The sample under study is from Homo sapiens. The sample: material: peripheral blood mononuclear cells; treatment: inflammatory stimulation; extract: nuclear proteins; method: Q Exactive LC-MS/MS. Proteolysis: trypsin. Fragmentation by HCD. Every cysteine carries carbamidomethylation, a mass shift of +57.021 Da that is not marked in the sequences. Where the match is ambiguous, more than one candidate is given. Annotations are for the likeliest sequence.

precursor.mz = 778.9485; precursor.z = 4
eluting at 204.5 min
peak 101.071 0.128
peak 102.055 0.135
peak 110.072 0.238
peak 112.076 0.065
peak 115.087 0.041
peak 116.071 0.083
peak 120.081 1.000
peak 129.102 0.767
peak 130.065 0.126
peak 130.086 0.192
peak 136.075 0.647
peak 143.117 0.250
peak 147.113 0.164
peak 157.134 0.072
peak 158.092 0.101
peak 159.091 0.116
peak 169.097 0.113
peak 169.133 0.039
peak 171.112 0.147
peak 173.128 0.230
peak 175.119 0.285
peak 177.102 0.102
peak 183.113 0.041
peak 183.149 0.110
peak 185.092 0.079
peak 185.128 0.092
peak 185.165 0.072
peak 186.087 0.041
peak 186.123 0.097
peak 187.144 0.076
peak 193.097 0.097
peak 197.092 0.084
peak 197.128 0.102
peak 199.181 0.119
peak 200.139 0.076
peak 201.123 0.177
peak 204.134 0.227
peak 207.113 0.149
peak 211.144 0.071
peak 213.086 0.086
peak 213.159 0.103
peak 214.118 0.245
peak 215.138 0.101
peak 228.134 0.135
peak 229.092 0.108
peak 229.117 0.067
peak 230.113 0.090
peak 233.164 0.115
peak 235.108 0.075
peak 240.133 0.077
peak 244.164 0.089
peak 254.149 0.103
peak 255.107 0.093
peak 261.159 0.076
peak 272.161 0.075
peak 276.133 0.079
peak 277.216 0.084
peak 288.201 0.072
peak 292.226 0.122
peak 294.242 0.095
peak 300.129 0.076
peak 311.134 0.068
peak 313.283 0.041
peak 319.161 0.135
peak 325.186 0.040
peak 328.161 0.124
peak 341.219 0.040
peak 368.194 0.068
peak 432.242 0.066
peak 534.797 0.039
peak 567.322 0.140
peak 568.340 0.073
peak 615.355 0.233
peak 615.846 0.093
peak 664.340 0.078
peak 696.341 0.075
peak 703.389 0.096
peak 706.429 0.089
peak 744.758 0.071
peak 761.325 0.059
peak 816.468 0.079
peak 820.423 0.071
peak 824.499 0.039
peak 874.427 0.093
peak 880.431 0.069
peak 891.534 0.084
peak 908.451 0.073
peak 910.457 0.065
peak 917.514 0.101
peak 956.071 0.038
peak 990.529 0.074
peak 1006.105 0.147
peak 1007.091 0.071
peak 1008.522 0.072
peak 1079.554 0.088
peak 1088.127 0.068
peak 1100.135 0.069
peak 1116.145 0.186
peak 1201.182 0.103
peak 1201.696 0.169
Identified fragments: immonium Q 101.07 | y1-H2O+ 129.10 | y1-NH3+ 130.09 | immonium Y 136.08 | y1+ 147.11 | a2+ 186.12 | b2-NH3+ 197.09 | y2+ 204.13 | b2+ 214.12 | internal GLG 228.13 | internal PGV 254.15 | internal ASL 272.16 | internal NNA 300.13 | b3-NH3+ 311.13 | y3+ 319.16 | b3+ 328.16 | internal IGLG 341.22 | y4+ 432.24 | y7+ 703.39 | y14++ 706.43 | y8+ 816.47 | y17++ 891.53 | y9+ 917.51 | y19++ 1006.11 | y21++ 1116.15 | y23++ 1201.18
Leading candidate: VNNASLIGLGYTQTLRPGVKLTLSALIDGK
P(correct): 90%
Could also be: none close
Elemental formula: C139H238N38O42; Intensity explained: 35%; Bonds covered: 14 of 29; Protein match: Non-selective voltage-gated ion channel VDAC3 (VDAC3, Q9Y277); Location: 237-266; Species: Homo sapiens